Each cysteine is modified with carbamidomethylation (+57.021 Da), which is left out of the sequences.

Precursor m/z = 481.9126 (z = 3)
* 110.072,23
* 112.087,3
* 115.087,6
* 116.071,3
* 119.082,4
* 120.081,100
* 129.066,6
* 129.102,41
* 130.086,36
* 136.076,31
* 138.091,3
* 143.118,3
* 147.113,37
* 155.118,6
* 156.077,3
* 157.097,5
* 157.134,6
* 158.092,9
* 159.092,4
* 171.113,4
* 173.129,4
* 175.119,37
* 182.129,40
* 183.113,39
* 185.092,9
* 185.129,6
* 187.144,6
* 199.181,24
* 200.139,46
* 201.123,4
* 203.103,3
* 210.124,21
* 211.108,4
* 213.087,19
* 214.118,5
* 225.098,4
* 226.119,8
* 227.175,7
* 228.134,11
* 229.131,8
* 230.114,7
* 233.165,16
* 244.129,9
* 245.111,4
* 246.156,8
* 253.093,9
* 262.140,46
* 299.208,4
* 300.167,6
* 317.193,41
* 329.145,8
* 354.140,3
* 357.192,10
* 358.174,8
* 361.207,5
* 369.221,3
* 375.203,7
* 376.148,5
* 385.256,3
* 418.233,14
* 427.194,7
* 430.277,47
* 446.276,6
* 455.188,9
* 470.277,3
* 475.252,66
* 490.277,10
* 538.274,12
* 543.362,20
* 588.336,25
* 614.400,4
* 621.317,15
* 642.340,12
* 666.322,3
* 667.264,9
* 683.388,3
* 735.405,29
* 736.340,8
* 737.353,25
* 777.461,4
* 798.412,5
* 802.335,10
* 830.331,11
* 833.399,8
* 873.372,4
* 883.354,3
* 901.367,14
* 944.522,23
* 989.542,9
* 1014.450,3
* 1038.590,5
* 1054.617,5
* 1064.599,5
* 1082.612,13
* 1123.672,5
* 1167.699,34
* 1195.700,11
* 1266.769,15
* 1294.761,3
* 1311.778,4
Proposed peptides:
* TTDHPDYALLAAR - toss-up, 50%
* TTDHPDYAILAAR - toss-up, 50%
The I/L forms fit the peaks equally well.
Observed mass: 1442.716 Da
Explained peaks, assuming the first: 430.277 (y4); 317.193 (y3); 175.119 (y1); 136.076 (immonium Y); 110.072 (immonium H); 543.362 (y5); 621.317 (y11^2); 901.367 (b8); 830.331 (b7); 802.335 (a7); 989.542 (y9); 158.092 (y1-17); 667.264 (b6); 185.092 (b2-18); 455.188 (b4); 229.131 (y2-17); 246.156 (y2); 427.194 (a4); 300.167 (y3-17); 376.148 (PDY internal); 614.400 (y6); 777.461 (y7); 873.372 (a8); 1014.450 (b9); 354.140 (TDH internal); 112.087 (immonium R-17); 883.354 (b8-18); 203.103 (b2)

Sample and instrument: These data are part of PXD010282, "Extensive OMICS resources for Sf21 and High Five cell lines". Species listed for the study: Spodoptera frugiperda and Trichoplusia ni. Sample details: strain: Sf21; material: cells; extract: tryptic peptides, high pH reversed-phase prefractionated; method: MaxQuant Andromeda peak list, HCD FTMS. Proteolytic enzyme: trypsin. Processing: isotope clusters collapsed and converted to charge 1; other peaks left as measured.